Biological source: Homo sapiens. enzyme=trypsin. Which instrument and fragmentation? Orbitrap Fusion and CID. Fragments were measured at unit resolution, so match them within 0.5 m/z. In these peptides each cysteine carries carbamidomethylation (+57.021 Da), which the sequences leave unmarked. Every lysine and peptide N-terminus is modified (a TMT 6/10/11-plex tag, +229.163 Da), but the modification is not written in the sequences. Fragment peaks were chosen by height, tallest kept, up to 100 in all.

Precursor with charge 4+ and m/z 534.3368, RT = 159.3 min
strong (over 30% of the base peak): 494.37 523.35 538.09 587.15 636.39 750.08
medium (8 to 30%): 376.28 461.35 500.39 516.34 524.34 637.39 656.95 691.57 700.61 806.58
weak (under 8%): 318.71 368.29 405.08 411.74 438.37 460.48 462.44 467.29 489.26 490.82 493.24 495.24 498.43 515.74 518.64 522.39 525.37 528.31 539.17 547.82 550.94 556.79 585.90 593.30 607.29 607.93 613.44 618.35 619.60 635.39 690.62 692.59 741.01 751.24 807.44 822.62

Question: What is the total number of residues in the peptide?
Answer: 13 amino acid residues.

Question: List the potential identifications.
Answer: FGKPDPIVSVIFK (very high, 99%)

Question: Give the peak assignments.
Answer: 318.71 y3++, 376.28 y1, 461.35 y6++, 523.35 y2, 524.34 y2 M+1, 550.94 b6++, 587.15 y12+++, 607.29 b7++, 636.39 y3, 637.39 y3 M+1, 656.95 b8++, 691.57 b9-H2O++, 700.61 b9++, 750.08 b10++, 806.58 b11++

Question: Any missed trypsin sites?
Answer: None present.

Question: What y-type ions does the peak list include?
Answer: y1, y2, y3, y6 and y12.

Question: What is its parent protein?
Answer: Myoferlin (MYOF, Q9NZM1), residues 17 to 29.

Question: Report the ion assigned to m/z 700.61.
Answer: m/z 700.61 is assigned as b9++, that is, the first 9 residues (FGKPDPIVS), charge 2+.